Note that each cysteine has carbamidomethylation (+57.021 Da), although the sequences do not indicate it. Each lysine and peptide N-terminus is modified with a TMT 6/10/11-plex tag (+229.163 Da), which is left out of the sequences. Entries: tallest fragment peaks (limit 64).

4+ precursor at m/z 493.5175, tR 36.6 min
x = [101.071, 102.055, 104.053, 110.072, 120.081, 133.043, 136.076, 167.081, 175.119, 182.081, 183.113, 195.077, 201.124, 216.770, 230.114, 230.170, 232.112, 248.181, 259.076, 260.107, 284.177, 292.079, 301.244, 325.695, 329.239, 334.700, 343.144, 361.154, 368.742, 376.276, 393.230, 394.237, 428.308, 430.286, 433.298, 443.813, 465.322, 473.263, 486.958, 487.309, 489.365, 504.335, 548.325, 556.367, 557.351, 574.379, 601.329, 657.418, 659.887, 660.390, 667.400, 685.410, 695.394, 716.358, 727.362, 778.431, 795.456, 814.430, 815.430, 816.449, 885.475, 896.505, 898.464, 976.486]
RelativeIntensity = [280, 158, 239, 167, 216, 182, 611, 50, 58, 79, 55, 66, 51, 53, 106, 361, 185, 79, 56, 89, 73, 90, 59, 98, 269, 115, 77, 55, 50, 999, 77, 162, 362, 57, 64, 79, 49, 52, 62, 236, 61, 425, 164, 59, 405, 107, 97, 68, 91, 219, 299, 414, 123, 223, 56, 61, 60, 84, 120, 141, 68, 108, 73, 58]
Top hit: VVEQMCVTQYQK, confident
Modified residues: only the fixed ones
Monoisotopic mass: 1970.0371 Da
Error: +1.9 ppm
Explained intensity: 66%
Cleavages seen: 11 of 11
Taxon: Rattus norvegicus
Peak annotations: Q immonium = 101.071, E immonium = 102.055, M immonium = 104.053, C(cam) immonium = 133.043, Y immonium = 136.076, int VT-H2O = 183.113, int VT = 201.124, int TQ = 230.114, intact tag = 230.170, int QM-CO = 232.112, int QM = 260.107, int MC = 292.079, a_1 = 301.244, b_1 = 329.239, int CVT-H2O = 343.144, int CVT = 361.154, y_1 = 376.276, b_2 = 428.308, y_2-NH3 = 487.309, y_2 = 504.335, b_3 = 557.351, a_4 = 657.418, y_3 = 667.400, b_4 = 685.410, y_4-NH3 = 778.431, y_4 = 795.456, b_5 = 816.449, y_5 = 896.505, b_6 = 976.486

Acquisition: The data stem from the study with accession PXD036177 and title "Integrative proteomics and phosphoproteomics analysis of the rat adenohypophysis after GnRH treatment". Source organism: Rattus norvegicus. Sample details: material: adenohypophysis; multiplexed conditions: negative control and GnRH (gonadorelin) treated. Enzymatic digestion was performed using trypsin. The mass spectrometer used was Q Exactive HF, with HCD as the fragmentation method.